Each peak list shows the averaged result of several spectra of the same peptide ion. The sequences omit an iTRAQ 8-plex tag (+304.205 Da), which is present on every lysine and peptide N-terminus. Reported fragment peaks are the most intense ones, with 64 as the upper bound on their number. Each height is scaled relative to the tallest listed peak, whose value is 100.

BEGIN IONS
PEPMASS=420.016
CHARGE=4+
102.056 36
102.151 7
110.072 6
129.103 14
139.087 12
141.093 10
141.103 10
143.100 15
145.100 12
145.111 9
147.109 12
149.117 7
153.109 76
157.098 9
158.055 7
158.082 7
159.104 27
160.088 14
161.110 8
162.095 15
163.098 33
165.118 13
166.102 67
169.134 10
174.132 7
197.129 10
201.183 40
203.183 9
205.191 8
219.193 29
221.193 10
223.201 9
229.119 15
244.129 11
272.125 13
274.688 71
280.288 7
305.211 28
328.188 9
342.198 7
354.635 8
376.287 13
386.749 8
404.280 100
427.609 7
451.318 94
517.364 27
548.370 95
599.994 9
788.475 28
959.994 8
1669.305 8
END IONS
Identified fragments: b1 404.28, y2 548.37, y1 451.32, y2++ 274.69, imm E 102.06, b5 788.48, tag ion 305.21, b2 517.36, a1 376.29, internal N[+0.9840]GV 272.13, internal VVE 328.19, y4-H2O++ 386.75, internal VEL 342.20
Shortlist: {"VIN[+0.9840]GVVELPK": "99%"}
Modifications: deamidation on N3
Molecular formula: C63[13C]14H133N17[15N]2O21
Intensity explained: 47%
Order not fixed by the main ion series: N3-V5, V6-L8

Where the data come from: Species sampled: Escherichia coli. How were the ions fragmented? By HCD.